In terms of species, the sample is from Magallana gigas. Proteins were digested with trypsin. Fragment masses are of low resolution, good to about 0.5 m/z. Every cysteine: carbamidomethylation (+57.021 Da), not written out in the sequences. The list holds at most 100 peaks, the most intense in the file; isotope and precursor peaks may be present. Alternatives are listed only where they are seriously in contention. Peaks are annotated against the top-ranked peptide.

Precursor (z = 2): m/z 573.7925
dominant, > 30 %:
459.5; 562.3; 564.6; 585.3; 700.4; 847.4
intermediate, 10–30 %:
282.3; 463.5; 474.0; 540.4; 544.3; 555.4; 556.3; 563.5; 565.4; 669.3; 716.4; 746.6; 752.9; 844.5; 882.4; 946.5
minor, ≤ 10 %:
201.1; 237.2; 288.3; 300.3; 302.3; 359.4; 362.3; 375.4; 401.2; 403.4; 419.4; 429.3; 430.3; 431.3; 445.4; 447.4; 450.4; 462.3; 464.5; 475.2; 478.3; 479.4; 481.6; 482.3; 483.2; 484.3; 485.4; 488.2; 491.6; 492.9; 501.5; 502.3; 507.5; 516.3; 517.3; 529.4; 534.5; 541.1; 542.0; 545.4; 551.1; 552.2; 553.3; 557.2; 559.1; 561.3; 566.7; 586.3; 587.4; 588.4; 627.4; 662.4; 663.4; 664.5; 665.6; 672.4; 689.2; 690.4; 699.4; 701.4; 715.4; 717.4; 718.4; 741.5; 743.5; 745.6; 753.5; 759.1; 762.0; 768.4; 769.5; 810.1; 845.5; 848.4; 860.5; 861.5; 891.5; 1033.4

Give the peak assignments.
y3 (401.2), y4 (488.2), y5 (585.3), y6 (700.4), y7 (847.4), y8 (946.5), y8^2+ (474.0), y9 (1033.4), b2 (201.1), b4 (447.4), b5 (562.3), b3-18 (282.3), b4-18 (429.3), b5-18 (544.3), a4 (419.4), prec-18^2+ (564.6), b5-18 isotope (545.4), b5 isotope (563.5), y5 isotope (586.3), y6 isotope (701.4), y7 isotope (848.4)

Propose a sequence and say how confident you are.
ISVFDPSPER [99%]

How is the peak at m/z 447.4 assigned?
The signal at m/z 447.4 is annotated b4: the first 4 residues (ISVF), charge 1+.

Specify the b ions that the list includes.
b2, b4 and b5.

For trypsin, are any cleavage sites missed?
No missed sites.